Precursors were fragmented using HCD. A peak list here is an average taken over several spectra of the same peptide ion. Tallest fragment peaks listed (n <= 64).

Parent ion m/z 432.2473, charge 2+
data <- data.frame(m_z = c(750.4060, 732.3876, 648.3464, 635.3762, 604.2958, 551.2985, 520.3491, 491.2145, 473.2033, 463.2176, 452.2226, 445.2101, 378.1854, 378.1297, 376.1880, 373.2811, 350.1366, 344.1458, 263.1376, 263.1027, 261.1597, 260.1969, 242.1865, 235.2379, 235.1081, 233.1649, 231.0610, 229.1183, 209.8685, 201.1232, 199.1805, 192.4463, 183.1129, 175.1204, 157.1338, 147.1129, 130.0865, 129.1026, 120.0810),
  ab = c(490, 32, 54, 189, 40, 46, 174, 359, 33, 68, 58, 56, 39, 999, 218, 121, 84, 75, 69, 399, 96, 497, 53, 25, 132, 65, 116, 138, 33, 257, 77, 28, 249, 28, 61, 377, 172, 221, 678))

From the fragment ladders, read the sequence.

Precursor m/z 432.2473 at 2+ works out to 862.480 Da neutral mass.

y ladder, read from the C-terminal end, beginning with water plus a proton (19.018):
y1 147.1129: +128.0951 = K
y2 260.1969: +113.0840 = L/I
y3 373.2811: +113.0842 = L/I
y4 520.3491: +147.0680 = F
y5 635.3762: +115.0271 = D
y6 750.4060: +115.0298 = D
What remains between the final y ion and the whole peptide (MH+)? 113.08 = L/I

The b series is read from the N-terminus and starts from a proton (1.007):
b2 229.1183: +228.1110 = possibly D + L/I, or E + V, or M + P
b3 344.1458: +115.0275 = D
b4 491.2145: +147.0687 = F
b5 604.2958: +113.0813 = L/I
End of the b ladder to MH+ - H2O: 241.18 = possibly K + L/I

The spectrum is assigned to LDDFLIK, calculated mass 862.480 Da. The masses do not tell L from I, so that choice is not read from the ladders.

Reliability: firm
Annotated peaks: 120.08 [immonium F] | 129.10 [y1-H2O] | 130.09 [y1-NH3] | 147.11 [y1] | 201.12 [a2] | 229.12 [b2] | 231.06 [internal-DD] | 233.16 [internal-FL-CO] | 235.11 [internal-DF-CO] | 242.19 [y2-H2O] | 260.20 [y2] | 261.16 [internal-FL] | 263.10 [internal-DF] | 344.15 [b3] | 373.28 [y3] | 376.19 [internal-DFL] | 378.13 [internal-DDF] | 463.22 [a4] | 473.20 [b4-H2O] | 491.21 [b4] | 520.35 [y4] | 604.30 [b5] | 635.38 [y5] | 732.39 [y6-H2O] | 750.41 [y6]